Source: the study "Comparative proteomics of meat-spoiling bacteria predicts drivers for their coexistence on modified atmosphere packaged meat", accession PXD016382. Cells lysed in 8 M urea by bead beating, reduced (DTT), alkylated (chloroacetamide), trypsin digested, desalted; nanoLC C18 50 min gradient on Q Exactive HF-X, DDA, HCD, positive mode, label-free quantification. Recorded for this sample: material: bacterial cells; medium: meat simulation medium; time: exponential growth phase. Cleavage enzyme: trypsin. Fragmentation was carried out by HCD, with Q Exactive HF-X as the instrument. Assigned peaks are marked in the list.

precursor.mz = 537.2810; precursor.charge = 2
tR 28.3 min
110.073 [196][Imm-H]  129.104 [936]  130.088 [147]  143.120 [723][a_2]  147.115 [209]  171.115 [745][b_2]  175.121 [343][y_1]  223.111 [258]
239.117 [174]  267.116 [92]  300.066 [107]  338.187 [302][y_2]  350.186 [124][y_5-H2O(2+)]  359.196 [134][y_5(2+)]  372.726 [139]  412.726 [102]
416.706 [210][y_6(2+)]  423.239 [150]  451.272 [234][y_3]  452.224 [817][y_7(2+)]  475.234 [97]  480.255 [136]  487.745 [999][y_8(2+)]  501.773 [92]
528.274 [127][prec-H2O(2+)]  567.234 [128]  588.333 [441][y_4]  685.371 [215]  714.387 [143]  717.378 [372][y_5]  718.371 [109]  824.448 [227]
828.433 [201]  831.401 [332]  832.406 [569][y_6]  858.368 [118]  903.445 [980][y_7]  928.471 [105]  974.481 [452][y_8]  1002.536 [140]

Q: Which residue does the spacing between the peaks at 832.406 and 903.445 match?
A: A gap of 71.039 fits alanine (A), residue mass 71.037.

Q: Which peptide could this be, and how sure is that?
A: VAADEHIYR
Conf.: 99%

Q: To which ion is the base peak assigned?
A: Identity of m/z 487.745: y_8(2+) - the last 8 residues (AADEHIYR), charge 2+.

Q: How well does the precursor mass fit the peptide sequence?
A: Error +16.1 ppm vs. calculated m/z 537.2724.

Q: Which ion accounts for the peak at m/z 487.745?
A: The ion y_8(2+) gives the peak at m/z 487.745; it corresponds to the last 8 residues (AADEHIYR), charge 2+.